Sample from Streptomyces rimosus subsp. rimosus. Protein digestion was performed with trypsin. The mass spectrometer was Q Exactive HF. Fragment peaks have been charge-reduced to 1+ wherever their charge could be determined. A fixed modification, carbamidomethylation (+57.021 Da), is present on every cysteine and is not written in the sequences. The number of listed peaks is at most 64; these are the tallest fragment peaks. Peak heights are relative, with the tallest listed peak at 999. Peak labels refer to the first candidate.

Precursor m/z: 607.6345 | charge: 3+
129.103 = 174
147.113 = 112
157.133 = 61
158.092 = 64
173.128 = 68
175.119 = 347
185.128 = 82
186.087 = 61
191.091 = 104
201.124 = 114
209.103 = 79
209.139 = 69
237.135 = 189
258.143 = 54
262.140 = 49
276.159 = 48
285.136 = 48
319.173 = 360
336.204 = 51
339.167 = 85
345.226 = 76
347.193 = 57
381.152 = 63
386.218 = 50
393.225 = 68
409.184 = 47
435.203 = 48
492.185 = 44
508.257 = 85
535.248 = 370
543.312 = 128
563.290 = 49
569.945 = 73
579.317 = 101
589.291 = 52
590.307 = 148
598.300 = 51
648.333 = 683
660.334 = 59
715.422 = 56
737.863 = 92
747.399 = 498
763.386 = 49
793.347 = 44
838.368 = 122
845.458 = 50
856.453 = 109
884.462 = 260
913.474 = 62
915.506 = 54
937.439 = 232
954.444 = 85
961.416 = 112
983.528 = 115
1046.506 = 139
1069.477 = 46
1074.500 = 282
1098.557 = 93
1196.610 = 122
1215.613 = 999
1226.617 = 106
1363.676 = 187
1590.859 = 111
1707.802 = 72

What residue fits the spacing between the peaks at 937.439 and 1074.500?
A residue mass of 137.059, that of histidine (H), matches the observed gap of 137.061.

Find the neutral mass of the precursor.
1819.882 Da = 3 × (m/z − 1.00728).

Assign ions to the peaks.
mz,ion
158.092,y1-NH3
173.128,a2
175.119,y1
201.124,b2
209.139,internal VH-CO
237.135,internal VH
319.173,y3
336.204,internal VHV
381.152,internal HQD
535.248,y5
569.945,y15+++
648.333,y6
737.863,y13-NH3++
747.399,y7
838.368,b7
884.462,y8
937.439,b8
983.528,y9
1046.506,a9
1074.500,b9
1098.557,y10
1226.617,y11
1363.676,y12
1707.802,y15

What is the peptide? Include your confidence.
LSEQHQDVHVLTDGSR
How sure: near certain, 99%